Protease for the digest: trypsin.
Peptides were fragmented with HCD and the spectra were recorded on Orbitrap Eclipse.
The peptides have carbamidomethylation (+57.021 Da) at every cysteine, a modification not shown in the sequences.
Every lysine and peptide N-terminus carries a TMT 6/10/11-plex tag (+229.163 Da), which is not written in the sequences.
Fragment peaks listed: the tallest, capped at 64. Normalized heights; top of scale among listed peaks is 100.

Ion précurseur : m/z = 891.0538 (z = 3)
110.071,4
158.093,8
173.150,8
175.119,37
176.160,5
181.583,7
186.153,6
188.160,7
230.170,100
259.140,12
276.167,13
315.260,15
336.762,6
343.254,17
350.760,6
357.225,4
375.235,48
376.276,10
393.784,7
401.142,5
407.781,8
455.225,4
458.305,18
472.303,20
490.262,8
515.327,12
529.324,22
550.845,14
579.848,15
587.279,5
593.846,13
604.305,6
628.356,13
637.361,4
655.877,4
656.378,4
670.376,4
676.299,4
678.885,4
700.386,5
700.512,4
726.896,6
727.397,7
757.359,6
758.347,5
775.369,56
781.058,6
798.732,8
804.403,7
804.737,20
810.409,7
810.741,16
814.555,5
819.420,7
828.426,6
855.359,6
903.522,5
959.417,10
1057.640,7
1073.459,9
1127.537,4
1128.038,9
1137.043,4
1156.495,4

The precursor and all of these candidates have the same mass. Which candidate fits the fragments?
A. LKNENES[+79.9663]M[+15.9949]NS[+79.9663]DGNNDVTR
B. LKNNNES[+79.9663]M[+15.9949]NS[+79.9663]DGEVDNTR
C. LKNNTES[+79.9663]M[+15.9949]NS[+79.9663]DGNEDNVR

A, LKNENES[+79.9663]M[+15.9949]NS[+79.9663]DGNNDVTR.

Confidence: 99%
Marked peaks:
y1 175.119
y2 276.167
y3 375.235
y4 490.262
y5 604.305
y7 775.369
b1 343.254
b2 700.512
b2²⁺ 350.760
b3 814.555
b3²⁺ 407.781
b4²⁺ 472.303
b5 1057.640
b5²⁺ 529.324
b6²⁺ 593.846
y1-NH3 158.093
y2-NH3 259.140
y3-H2O 357.225
y5-NH3 587.279
y7-H2O 757.359
y7-NH3 758.347
y9-H3PO4 959.417
y10-H3PO4 1073.459
b7-H3PO4²⁺ 628.356
a1 315.260
internal-DGNN 401.142
whole tag 230.170